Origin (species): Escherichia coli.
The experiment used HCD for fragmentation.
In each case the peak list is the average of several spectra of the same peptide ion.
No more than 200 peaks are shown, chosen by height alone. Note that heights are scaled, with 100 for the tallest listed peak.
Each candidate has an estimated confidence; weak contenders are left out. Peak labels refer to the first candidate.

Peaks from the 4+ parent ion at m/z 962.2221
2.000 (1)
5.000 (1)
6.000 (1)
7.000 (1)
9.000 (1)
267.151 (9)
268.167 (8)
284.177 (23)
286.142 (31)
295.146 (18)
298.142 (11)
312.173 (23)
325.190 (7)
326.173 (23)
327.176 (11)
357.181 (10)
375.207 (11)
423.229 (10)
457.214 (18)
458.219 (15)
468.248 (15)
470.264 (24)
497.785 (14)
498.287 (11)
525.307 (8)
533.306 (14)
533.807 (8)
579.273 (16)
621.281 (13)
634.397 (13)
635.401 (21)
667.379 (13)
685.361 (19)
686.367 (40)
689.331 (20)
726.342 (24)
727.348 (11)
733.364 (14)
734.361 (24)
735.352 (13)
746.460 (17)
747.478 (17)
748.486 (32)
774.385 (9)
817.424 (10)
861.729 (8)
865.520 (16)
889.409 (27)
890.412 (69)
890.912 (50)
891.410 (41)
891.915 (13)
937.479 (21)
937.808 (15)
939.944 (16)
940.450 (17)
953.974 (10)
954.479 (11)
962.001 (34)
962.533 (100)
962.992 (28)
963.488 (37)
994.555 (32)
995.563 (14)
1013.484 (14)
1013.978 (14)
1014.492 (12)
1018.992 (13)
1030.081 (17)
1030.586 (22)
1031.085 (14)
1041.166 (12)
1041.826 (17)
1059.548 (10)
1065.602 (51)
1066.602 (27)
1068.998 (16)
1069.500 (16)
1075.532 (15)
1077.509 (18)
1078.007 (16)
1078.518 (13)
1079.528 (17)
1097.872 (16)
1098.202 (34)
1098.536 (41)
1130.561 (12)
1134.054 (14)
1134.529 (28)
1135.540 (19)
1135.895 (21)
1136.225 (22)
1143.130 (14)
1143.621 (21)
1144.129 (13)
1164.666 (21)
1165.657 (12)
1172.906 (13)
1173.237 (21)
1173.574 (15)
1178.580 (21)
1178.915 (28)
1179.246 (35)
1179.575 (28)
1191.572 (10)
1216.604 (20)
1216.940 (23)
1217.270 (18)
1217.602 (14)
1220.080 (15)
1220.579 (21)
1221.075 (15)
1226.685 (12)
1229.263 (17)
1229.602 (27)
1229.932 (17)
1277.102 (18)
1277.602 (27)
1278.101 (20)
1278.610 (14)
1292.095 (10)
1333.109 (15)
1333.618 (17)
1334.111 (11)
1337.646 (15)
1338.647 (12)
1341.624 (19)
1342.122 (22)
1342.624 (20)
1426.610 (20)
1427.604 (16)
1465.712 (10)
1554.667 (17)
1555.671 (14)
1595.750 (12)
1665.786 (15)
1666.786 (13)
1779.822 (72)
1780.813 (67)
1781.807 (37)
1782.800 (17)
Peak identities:
- y4, 579.27
- y5, 726.34
- y6, 889.41
- y10, 1426.61
- y11, 1554.67
- y13, 1779.82
- y13^2+, 890.41
- y14^2+, 939.94
- y15^2+, 1013.48
- y16^2+, 1077.51
- y17^2+, 1134.05
- y18^2+, 1191.57
- y19^2+, 1220.08
- y20^2+, 1277.10
- y21^2+, 1341.62
- b3, 286.14
- b5, 470.26
- b9, 865.52
- b10, 994.56
- b10^2+, 497.79
- b11, 1065.60
- b11^2+, 533.31
- b12, 1164.67
- y16-NH3^2+, 1069.00
- y21-NH3^2+, 1333.11
- internal PAV, 268.17
- internal DIQ, 357.18
- internal QFV, 375.21
- internal PAVEA, 468.25
- b10^2+ 13C, 498.29
- b11^2+ 13C, 533.81
- y5 13C, 727.35
- y13^2+ 13C, 890.91
- y13^2+ 13C2, 891.41
- y13^2+ 13C3, 891.92
- y14^2+ 13C, 940.45
- b10 13C, 995.56
- y15^2+ 13C, 1013.98
- y15^2+ 13C2, 1014.49
- b11 13C, 1066.60
- y16-NH3^2+ 13C, 1069.50
- y16^2+ 13C, 1078.01
- y16^2+ 13C2, 1078.52
- b12 13C, 1165.66
- y19^2+ 13C, 1220.58
- y19^2+ 13C2, 1221.08
- y20^2+ 13C, 1277.60
- y20^2+ 13C2, 1278.10
- y20^2+ 13C3, 1278.61
- y21-NH3^2+ 13C, 1333.62
- y21-NH3^2+ 13C2, 1334.11
- y21^2+ 13C, 1342.12
- y21^2+ 13C2, 1342.62
- y10 13C, 1427.60
- y11 13C, 1555.67
- y13 13C, 1780.81
- y13 13C2, 1781.81
- y13 13C3, 1782.80
Best match: ADVLAKPAVEAVENGDIQFVPKQYENMYFSWMR (confidence 99%)
Modified residues: none
Chemical formula: C175H261N43O51S2
Explained intensity: 45%
Protein: Valine--tRNA ligase (valS, P07118)
Protein positions: 386-418
Species: Escherichia coli